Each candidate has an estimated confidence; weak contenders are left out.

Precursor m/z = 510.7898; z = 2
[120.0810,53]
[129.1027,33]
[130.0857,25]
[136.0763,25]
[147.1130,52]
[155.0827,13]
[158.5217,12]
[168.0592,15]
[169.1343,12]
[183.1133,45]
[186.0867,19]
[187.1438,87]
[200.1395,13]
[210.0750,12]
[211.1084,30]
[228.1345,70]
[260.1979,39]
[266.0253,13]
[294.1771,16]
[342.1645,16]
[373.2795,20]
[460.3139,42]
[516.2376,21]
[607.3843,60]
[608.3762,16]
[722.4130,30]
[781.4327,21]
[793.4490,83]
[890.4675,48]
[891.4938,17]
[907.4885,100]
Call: INADFSLLK, 99%
Modifications: none
Formula: C47H77N11O14
Matched intensity: 68%
Bond coverage: 8 of 8
From protein: Arginine--tRNA ligase, cytoplasmic (YDR341C, Q05506)
Protein positions: 512-520
Species: Saccharomyces cerevisiae
Neutral mass: 1019.565 Da
What each peak is:
120.0810  immonium F
129.1027  y1-H2O
130.0857  y1-NH3
147.1130  y1
186.0867  internal-NA
200.1395  a2
211.1084  b2-NH3
228.1345  b2
260.1979  y2
373.2795  y3
460.3139  y4
607.3843  y5
722.4130  y6
793.4490  y7
890.4675  y8-NH3
907.4885  y8

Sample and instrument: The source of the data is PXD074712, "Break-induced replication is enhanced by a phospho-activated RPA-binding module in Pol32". The study's record names Escherichia coli and Saccharomyces cerevisiae. Enzyme used for proteolysis: trypsin. Setup: Orbitrap Exploris 480, HCD.